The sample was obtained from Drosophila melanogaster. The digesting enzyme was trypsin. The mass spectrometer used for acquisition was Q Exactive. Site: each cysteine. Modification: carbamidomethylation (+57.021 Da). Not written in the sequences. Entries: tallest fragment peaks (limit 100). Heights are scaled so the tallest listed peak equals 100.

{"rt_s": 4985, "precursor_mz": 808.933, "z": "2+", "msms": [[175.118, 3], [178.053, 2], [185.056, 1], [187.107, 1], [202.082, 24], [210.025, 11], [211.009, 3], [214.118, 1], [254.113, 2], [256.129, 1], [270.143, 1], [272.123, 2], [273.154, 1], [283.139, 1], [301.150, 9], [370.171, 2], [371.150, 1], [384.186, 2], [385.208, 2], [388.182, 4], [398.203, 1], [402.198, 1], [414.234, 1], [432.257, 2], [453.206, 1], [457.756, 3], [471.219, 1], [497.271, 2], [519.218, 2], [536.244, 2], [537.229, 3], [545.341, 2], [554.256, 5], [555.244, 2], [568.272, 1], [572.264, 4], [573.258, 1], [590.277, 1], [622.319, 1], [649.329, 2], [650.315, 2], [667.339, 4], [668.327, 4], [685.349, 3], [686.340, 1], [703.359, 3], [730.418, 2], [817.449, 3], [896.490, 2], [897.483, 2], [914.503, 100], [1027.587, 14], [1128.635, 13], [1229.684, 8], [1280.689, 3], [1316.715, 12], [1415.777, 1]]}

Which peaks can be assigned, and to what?
* 175.118 = y1 +R
* 432.257 = y4 +SAV
* 545.341 = y5 +L
* 730.418 = y7 +GQ
* 817.449 = y8 +S
* 914.503 = y9 +P
* 457.756 = y9++
* 1027.587 = y10 +L
* 1128.635 = y11 +T
* 1229.684 = y12 +T
* 1316.715 = y13 +S
* 1415.777 = y14 +V
* 202.082 = b2 +SN
* 301.150 = b3 +V
* 388.182 = b4 +S
* 590.277 = b6 +TT
* 703.359 = b7 +L
* 896.490 = y9-H2O
* 897.483 = y9-NH3
* 185.056 = b2-NH3
* 283.139 = b3-H2O
* 370.171 = b4-H2O
* 471.219 = b5-H2O
* 572.264 = b6-H2O
* 685.349 = b7-H2O
* 686.340 = b7-NH3
* 273.154 = a3
* 187.107 = internal VS
* 214.118 = internal NV
* 402.198 = internal NVST

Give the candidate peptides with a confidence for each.
SNVSTTLPSGQLSAVR - 0.99

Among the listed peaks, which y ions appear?
y1, y4, y5, y7, y8, y9, y10, y11, y12, y13 and y14.

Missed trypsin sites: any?
None.